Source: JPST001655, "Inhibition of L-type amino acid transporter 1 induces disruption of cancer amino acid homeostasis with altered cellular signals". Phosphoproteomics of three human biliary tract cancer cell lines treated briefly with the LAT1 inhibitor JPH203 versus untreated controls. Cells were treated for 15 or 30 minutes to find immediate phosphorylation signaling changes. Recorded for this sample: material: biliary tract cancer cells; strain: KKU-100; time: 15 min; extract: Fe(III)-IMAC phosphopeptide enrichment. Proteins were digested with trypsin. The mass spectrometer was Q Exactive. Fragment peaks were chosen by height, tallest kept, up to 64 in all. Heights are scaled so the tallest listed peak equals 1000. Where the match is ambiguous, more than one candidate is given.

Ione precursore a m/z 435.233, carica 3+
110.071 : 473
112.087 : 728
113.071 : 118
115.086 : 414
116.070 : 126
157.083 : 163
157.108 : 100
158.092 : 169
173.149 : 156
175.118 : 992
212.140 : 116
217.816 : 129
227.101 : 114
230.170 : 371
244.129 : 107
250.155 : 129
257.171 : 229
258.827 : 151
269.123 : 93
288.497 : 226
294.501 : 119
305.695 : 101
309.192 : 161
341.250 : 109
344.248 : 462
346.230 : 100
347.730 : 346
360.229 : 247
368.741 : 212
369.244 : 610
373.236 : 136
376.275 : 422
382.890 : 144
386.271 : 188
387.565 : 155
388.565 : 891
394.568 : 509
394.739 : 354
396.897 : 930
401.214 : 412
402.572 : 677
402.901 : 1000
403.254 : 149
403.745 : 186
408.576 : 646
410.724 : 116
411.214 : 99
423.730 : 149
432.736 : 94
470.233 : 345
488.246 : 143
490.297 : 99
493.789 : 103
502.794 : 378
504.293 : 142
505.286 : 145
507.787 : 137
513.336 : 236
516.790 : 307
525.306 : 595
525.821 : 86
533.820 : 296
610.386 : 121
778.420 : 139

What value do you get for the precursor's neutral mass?
1302.677 Da = 3 × (m/z − 1.00728).

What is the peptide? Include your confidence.
  [+229.1629]-RPPRS[+79.9663]PER: confident, 99%

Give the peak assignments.
y(1) at 175.118 | y(3) at 401.214 | b(1) at 386.271 | b(4)^2 at 368.741 | y(1)-18 at 157.108 | y(1)-17 at 158.092 | y(4)-98 at 470.233 | y(7)-98^2 at 410.724 | b(4)-17^2 at 360.229 | b(5)-98^2 at 403.254 | prec-98^3 at 402.572 | imm. R-17 at 112.087 | intact tag at 230.170

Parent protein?
NHS-like protein 3 (NHSL3, Q9P206), residues 510 to 517.

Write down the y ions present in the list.
y1 and y3.